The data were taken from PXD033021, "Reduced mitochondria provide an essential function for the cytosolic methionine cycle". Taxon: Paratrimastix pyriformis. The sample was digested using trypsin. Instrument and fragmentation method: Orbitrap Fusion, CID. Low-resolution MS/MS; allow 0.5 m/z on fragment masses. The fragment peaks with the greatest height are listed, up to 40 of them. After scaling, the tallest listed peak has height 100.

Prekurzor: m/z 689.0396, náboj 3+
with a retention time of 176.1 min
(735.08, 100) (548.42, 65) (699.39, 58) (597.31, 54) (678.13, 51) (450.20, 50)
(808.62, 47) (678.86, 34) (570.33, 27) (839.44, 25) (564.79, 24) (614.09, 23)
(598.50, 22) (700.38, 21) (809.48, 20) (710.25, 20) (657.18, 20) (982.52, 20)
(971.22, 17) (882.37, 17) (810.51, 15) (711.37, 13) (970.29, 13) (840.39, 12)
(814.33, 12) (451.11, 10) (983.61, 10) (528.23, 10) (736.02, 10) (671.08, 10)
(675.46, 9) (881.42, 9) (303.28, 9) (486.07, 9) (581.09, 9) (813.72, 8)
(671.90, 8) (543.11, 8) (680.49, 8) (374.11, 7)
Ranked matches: {"[TMT6plex]-GALVEPGEIMELFFQR": "firm"}
Mods: a TMT 6/10/11-plex tag on the N-terminus; Mass error: +2.6 ppm; Bond coverage: 9 of 15; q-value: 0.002; Protein match: Clathrin heavy chain (PAPYR_10260, A0ABQ8U846); Protein positions: 533-548; Taxon: Paratrimastix pyriformis; Cleavage: one end was not made by the enzyme; Stretches of unproven order: G1-V4, P6-E8, Q15-R16
Ion assignments: y2 at 303.28, y3 at 450.20, y3 13C at 451.11, b9++ at 548.42, b4 at 570.33, y4 at 597.31, y4 13C at 598.50, b10++ at 614.09, b11++ at 678.13, b5 at 699.39, b5 13C at 700.38, y5 at 710.25, b12++ at 735.08, b13++ at 808.62, y6 at 839.44, y6 13C at 840.39, b8 at 982.52, b8 13C at 983.61